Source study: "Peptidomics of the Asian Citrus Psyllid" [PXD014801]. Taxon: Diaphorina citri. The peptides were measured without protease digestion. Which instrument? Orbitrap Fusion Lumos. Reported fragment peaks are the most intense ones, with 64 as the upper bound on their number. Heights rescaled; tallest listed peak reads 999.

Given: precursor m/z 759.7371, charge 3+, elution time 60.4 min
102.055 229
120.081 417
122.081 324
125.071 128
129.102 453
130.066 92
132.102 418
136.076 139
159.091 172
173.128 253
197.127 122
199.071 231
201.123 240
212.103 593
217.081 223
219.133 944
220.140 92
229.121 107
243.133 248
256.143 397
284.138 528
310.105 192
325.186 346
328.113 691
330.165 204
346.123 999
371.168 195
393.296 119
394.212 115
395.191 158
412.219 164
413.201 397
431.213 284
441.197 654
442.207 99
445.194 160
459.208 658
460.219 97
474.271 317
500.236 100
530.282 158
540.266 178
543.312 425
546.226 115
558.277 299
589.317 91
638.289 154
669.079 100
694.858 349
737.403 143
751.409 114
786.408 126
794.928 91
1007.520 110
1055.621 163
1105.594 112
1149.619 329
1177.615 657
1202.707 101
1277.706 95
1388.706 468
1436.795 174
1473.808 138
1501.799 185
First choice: ESEIVPWSFFSVRGLPNLSL, probability 99%
Mods: none
Error: +2.3 ppm
Matched intensity: 60%
Observed mass: 2276.189 Da
Peak labels: 102.055 [a(1)]; 120.081 [imm. F]; 132.102 [y(1)]; 159.091 [imm. W]; 197.127 [internal-VP]; 199.071 [b(2)-H2O]; 201.123 [y(2)-H2O]; 212.103 [internal-PN]; 217.081 [b(2)]; 219.133 [y(2)]; 243.133 [internal-EI]; 256.143 [internal-PW-CO]; 284.138 [internal-PW]; 325.186 [internal-LPN]; 328.113 [b(3)-H2O]; 330.165 [internal-SEI]; 346.123 [b(3)]; 371.168 [internal-PWS]; 412.219 [internal-PNLS]; 431.213 [a(4)]; 441.197 [b(4)-H2O]; 459.208 [b(4)]; 530.282 [a(5)]; 540.266 [b(5)-H2O]; 543.312 [y(5)]; 558.277 [b(5)]; 1055.621 [y(10)]; 1436.795 [y(13)]